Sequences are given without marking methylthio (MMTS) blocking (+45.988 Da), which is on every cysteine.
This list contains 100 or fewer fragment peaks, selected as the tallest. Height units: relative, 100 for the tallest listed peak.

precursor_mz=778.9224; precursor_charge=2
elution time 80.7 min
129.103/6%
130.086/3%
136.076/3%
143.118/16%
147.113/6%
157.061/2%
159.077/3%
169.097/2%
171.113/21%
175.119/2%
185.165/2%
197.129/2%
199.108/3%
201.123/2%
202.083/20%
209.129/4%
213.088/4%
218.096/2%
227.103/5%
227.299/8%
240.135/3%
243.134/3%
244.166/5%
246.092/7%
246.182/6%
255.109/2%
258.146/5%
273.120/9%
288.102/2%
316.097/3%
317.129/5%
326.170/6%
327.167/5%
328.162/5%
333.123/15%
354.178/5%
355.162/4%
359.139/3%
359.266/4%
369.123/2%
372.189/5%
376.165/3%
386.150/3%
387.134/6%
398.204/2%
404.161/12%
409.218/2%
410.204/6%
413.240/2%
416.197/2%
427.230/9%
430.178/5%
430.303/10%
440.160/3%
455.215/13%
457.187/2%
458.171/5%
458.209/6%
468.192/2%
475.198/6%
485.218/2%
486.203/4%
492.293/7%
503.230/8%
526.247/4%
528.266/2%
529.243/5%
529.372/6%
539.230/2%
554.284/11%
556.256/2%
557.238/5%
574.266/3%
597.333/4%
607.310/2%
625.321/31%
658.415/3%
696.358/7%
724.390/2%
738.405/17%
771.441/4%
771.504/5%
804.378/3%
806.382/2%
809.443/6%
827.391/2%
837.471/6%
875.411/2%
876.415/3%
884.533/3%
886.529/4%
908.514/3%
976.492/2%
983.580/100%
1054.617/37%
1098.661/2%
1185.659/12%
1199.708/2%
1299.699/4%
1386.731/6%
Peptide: VASNMAPDLEVAIVK
Conf.: 0.99
Not ruled out: nothing close
PTMs: none | Formula: C68H117N17O22S | Error: +1.5 ppm | Cleavages seen: 13 of 14 | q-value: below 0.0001
Fragment ions: y1 147.11; y2 246.18; y3 359.27; y4 430.30; y5 529.37; y6 658.42; y7 771.50; y8 886.53; y9 983.58; y9++ 492.29; y10 1054.62; y11 1185.66; y12 1299.70; y13 1386.73; b2 171.11; b3 258.15; b4 372.19; b5 503.23; b6 574.27; y1-H2O 129.10; y1-NH3 130.09; b3-H2O 240.14; b4-H2O 354.18; b4-NH3 355.16; b5-H2O 485.22; b5-NH3 486.20; b6-H2O 556.26; b6-NH3 557.24; a2 143.12; internal-AS 159.08; internal-AP 169.10; internal-SN 202.08; internal-PD 213.09; internal-NM-CO 218.10; internal-LE 243.13; internal-NM 246.09; internal-ASN-H2O 255.11; internal-ASN 273.12; internal-NMA 317.13; internal-PDL 326.17; internal-SNM 333.12; internal-ASNM 404.16; internal-LEVA 413.24; internal-PDLE 455.22; internal-PDLEV 554.28; internal-PDLEVA 625.32

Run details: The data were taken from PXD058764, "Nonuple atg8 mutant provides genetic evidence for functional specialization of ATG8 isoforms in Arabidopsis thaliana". Sample source (organism): Arabidopsis thaliana. Recorded for this sample: strain: Col-0; material: seedlings, 7-day-old; extract: streptavidin pull-down of biotinylated proteins, on-bead trypsin digest. Peptides were generated by digestion with trypsin. Peptides were fragmented with HCD and the spectra were recorded on Orbitrap Exploris 480.